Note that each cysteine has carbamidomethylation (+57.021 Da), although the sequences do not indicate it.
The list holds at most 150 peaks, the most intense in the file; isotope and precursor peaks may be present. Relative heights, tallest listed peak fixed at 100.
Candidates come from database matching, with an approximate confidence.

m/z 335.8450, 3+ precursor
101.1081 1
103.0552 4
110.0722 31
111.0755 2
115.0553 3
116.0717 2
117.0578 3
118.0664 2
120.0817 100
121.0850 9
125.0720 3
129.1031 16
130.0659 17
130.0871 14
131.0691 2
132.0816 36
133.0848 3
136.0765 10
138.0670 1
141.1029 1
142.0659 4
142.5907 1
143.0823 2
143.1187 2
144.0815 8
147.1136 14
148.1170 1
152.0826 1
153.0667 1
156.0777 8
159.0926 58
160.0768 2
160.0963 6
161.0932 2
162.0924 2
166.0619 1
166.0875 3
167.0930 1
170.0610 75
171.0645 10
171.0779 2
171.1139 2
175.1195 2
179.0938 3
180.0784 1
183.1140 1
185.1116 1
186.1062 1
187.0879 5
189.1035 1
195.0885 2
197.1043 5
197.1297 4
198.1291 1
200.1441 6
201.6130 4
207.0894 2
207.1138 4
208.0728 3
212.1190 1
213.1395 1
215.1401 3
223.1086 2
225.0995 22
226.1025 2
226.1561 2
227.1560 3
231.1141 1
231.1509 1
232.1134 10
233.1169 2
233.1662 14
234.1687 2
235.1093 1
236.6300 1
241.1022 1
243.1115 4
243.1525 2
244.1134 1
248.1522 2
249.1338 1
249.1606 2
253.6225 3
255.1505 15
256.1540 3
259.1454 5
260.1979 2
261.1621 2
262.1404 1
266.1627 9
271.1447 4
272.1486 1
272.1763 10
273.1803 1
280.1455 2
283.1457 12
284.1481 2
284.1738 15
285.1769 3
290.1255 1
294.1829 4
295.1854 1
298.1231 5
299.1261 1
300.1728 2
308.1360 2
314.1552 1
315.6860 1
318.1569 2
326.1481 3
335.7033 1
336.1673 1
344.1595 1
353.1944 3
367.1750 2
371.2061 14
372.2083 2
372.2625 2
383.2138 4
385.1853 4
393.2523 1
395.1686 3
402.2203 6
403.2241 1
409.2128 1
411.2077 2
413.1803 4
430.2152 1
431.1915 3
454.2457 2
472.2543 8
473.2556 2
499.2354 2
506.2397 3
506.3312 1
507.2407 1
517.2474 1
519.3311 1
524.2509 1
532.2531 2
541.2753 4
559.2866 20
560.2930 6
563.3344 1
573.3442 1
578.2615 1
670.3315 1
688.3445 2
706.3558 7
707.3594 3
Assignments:
* 147.1136 = y1
* 284.1738 = y2
* 142.5907 = y2^2
* 371.2061 = y3
* 186.1062 = y3^2
* 472.2543 = y4
* 236.6300 = y4^2
* 559.2866 = y5
* 280.1455 = y5^2
* 706.3558 = y6
* 300.1728 = b2
* 430.2152 = b7^2
* 129.1031 = y1-18
* 130.0871 = y1-17
* 266.1627 = y2-18
* 353.1944 = y3-18
* 454.2457 = y4-18
* 541.2753 = y5-18
* 271.1447 = y5-18^2
* 688.3445 = y6-18
* 272.1763 = a2
* 197.1043 = int. SH-28
* 207.0894 = int. SH-18
* 207.1138 = int. FS-28
* 225.0995 = int. SH
* 233.1662 = int. LF-28
* 235.1093 = int. FS
* 261.1621 = int. LF
* 308.1360 = int. TSH-18
* 326.1481 = int. TSH
* 413.1803 = int. STSH
* 101.1081 = K immonium
* 110.0722 = H immonium
* 120.0817 = F immonium
* 159.0926 = W immonium
* 111.0755 = H immonium+i
* 121.0850 = F immonium+i
* 148.1170 = y1+i
* 160.0963 = W immonium+i
* 226.1025 = int. SH+i
* 234.1687 = int. LF-28+i
* 273.1803 = a2+i
* 285.1769 = y2+i
* 372.2083 = y3+i
* 473.2556 = y4+i
* 560.2930 = y5+i
* 707.3594 = y6+i
Leading candidate: WLFSTSHK
Estimated confidence: 99%
PTMs: none
Formula: C48H68N12O12
Theoretical neutral mass: 1004.5080 Da
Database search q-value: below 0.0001
Protein match: Cytochrome c oxidase subunit 1 (COX1, P0C8K9)
Position in protein: 7-14
Residues the ladder does not order: W1-L2

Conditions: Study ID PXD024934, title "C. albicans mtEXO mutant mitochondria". The sample comes from Candida albicans. Sample details: material: isolated mitochondria; extract: FASP trypsin digest. The protease used was trypsin. The spectra come from LTQ Orbitrap Elite, and fragmentation was by HCD.